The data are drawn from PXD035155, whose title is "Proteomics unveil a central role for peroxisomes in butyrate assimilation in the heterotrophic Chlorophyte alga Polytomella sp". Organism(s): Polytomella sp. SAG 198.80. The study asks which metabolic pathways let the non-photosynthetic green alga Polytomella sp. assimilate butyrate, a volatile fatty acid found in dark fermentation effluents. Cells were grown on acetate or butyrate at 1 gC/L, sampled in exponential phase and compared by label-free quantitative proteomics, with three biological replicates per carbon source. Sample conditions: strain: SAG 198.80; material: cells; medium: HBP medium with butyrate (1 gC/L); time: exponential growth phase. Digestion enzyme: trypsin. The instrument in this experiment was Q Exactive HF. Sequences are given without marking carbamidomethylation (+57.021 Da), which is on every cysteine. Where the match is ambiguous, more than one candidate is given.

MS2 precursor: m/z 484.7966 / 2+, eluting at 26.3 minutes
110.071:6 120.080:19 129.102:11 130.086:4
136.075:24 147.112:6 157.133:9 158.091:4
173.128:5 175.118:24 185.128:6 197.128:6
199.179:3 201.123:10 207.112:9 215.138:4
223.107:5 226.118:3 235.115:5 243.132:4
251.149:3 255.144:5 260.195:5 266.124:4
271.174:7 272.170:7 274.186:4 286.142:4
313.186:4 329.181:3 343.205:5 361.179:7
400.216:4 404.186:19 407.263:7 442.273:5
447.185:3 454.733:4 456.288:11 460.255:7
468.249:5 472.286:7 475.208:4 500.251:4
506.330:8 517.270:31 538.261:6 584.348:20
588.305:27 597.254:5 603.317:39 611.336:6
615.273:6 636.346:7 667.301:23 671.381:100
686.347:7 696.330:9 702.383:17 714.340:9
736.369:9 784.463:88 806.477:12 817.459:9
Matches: {"ALLSQLAPR": 0.99}
Molecular formula: C43H77N13O12 | Calculated monoisotopic mass: 967.5815 Da | Share of listed intensity explained: 39% | Backbone bonds with an ion: 7 of 8 | Protein match: Uncharacterized protein (PPAR00522_LOCUS10558, A0A7S0V0X5) | Measured neutral mass: 967.579 Da | Residues the ladder does not order: A1-L2
Fragment annotation:
157.133 a2
158.091 y1-NH3
175.118 y1
185.128 b2
255.144 y2-NH3
272.170 y2
313.186 internal-QLA
329.181 internal-LSQ
343.205 y3
400.216 internal-SQLA
456.288 y4
584.348 y5
671.381 y6
784.463 y7